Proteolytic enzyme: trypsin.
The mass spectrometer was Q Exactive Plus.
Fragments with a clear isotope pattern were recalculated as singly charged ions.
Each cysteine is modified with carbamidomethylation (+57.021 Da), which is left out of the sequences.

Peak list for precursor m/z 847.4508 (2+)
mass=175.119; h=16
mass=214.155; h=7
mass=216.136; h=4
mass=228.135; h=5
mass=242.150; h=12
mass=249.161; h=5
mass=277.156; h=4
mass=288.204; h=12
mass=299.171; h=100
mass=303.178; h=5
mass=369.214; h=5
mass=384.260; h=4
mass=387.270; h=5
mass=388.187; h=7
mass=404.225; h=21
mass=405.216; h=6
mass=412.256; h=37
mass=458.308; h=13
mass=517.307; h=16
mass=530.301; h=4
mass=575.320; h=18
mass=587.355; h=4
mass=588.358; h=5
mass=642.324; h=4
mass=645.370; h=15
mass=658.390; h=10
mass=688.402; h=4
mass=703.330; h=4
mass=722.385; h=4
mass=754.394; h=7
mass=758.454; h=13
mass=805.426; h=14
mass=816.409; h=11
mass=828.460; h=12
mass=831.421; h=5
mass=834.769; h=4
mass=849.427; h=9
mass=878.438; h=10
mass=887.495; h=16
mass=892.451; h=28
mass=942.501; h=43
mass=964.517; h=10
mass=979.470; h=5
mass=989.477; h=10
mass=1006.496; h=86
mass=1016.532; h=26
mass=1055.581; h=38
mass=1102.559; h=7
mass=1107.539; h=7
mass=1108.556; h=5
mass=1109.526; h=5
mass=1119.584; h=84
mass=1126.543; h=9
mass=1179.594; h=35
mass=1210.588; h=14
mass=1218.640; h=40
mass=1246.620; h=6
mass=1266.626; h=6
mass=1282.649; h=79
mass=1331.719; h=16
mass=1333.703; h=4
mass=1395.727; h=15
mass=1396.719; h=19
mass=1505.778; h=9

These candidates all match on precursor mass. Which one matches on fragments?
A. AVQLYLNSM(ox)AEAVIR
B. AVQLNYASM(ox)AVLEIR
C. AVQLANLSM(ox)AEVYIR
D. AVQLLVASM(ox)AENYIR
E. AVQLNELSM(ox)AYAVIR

Candidate A.

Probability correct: 99%
Labelled peaks: 175.12 y1+, 214.16 int. QL-CO, 228.14 int. VQ, 242.15 int. QL, 249.16 int. LY-CO, 277.16 int. LY, 288.20 y2+, 299.17 b3+, 384.26 a4+, 387.27 y3+, 405.22 int. QLY, 412.26 b4+, 458.31 y4+, 575.32 b5+, 587.36 y5+, 658.39 y6+, 688.40 b6+, 805.43 y7+, 828.46 y8-CH4SO+, 892.45 y8+, 942.50 y9-CH4SO+, 989.48 y9-NH3+, 1006.50 y9+, 1055.58 y10-CH4SO+, 1102.56 y10-NH3+, 1107.54 b10+, 1119.58 y10+, 1282.65 y11+, 1395.73 y12+, 1396.72 y12+ isotope, 1505.78 y13-H2O+